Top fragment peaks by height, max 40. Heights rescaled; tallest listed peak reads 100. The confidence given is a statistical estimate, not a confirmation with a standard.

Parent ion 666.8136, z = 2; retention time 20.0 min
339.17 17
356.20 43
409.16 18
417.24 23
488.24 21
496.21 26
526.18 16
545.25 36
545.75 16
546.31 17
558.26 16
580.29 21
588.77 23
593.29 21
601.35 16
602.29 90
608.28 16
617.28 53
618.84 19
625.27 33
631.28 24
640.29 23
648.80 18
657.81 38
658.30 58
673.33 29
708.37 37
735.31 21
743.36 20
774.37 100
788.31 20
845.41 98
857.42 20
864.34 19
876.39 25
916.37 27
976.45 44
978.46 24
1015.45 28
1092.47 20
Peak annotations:
417.24,y4
496.21,b5
545.25,y9²⁺
588.77,y10²⁺
608.28,y11-H2O²⁺
617.28,y11²⁺
625.27,b6
657.81,parent-H2O²⁺
658.30,parent-NH3²⁺
708.37,y6
788.31,b7
916.37,b8
1015.45,b9
Leading candidate: VGSDHEYQVNGK
Chance of being right: 99%
Other possibilities: -
Modified residues: none; Share of listed intensity explained: 34%; Protein: Septin-9 (SEPTIN9, Q9UHD8)

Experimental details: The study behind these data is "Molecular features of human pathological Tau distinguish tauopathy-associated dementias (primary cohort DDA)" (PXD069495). Sample source (organism): Homo sapiens. Experimental condition: material: cerebral cortex; clinical group: chronic traumatic encephalopathy; extract: sarkosyl-insoluble fraction. The peptides result from digestion with trypsin. Acquired on timsTOF Pro.